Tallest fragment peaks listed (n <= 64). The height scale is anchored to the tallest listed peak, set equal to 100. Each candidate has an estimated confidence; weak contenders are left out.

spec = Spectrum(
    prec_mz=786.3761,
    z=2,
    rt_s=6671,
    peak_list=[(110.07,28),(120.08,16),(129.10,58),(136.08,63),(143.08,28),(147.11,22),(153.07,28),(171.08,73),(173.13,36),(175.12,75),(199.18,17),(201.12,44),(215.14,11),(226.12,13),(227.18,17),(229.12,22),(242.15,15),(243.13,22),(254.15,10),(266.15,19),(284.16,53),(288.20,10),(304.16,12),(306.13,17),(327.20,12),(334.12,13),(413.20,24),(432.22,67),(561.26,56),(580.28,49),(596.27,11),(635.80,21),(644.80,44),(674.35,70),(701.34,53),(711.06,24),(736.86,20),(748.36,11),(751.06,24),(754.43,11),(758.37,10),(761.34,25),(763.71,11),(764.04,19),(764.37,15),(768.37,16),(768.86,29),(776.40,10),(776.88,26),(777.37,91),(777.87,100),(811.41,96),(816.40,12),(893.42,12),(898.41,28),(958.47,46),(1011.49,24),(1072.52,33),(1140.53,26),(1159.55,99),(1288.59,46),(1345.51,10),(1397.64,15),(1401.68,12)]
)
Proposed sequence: (+42.01)-GALESNFHLEGAER
Match confidence: high
PTMs: acetylation on the N-terminus
Cleavages seen: 12 of 13
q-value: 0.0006
From protein: Adipocyte plasma membrane-associated protein Hemomucin (Hmu, Q9VB46)
Position in protein: 48-61
Observed mass: 1570.738 Da
Stretches of unproven order: G11-A12
Assigned peaks:
  110.07 imm H
  120.08 imm F
  143.08 a2+
  153.07 b2-H2O+
  171.08 b2+
  175.12 y1+
  215.14 int(LE-CO)
  243.13 int(LE)
  266.15 b3-H2O+
  284.16 b3+
  304.16 y2+
  413.20 b4+
  432.22 y4+
  561.26 y5+
  580.28 y10++
  596.27 b6-H2O+
  635.80 y11-H2O++
  644.80 y11++
  674.35 y6+
  701.34 y12++
  736.86 y13++
  777.37 precursor-H2O++
  777.87 precursor-NH3++
  811.41 y7+
  898.41 b8+
  958.47 y8+
  1011.49 b9+
  1072.52 y9+
  1140.53 b10+
  1159.55 y10+
  1288.59 y11+
  1397.64 b13+
  1401.68 y12+

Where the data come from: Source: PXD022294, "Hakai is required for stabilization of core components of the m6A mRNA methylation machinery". Sample source (organism): Drosophila melanogaster. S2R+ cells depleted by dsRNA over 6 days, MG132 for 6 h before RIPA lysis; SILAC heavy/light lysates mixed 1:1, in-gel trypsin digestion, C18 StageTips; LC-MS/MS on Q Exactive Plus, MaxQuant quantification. Sample conditions: strain: S2R+; material: cells; genotype: control knockdown (lacZ dsRNA). Digestion enzyme: trypsin. Instrument: Q Exactive Plus, HCD.